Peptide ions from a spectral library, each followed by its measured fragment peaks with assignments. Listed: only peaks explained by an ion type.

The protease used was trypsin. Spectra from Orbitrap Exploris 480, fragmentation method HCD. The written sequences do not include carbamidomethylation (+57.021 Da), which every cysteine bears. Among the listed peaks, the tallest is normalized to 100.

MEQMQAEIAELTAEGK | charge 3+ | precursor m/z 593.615
101.07, 34 [imm. Q] / 102.05, 70 [imm. E] / 104.05, 35 [imm. M] / 129.10, 54 [y1-H2O] / 147.11, 29 [y1]
204.13, 37 [y2] / 333.18, 23 [y3] / 389.15, 32 [b3] / 404.21, 33 [y4] / 505.26, 64 [y5]
618.35, 59 [y6] / 648.24, 26 [b5] / 719.28, 29 [b6] / 747.38, 66 [y7] / 818.42, 100 [y8]
848.33, 62 [b7] / 931.52, 32 [y9]
Reliability: very strong

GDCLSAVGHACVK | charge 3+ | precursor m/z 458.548
110.07, 30 [imm. H] / 129.10, 100 [y1-H2O] / 130.09, 32 [y1-NH3] / 133.04, 55 [imm. C(cam)] / 145.06, 26 [a2]
147.11, 79 [y1] / 173.06, 32 [b2] / 333.09, 26 [b3] / 464.74, 63 [y9²⁺] / 671.33, 69 [y6]
770.40, 27 [y7] / 928.46, 30 [y9]
Reliability: very strong

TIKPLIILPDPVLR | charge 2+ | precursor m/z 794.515
175.12, 8 [y1] / 187.14, 16 [a2] / 211.14, 8 [internal-PL] / 215.14, 5 [b2] / 324.23, 6 [internal-PLI]
437.31, 7 [internal-PLII] / 484.32, 35 [y4] / 550.39, 6 [internal-PLIIL] / 666.45, 8 [b6] / 687.45, 10 [y12²⁺]
696.40, 24 [y6] / 809.49, 15 [y7] / 892.61, 6 [b8] / 922.57, 27 [y8] / 1035.66, 13 [y9]
1245.79, 100 [y11]
Reliability: very strong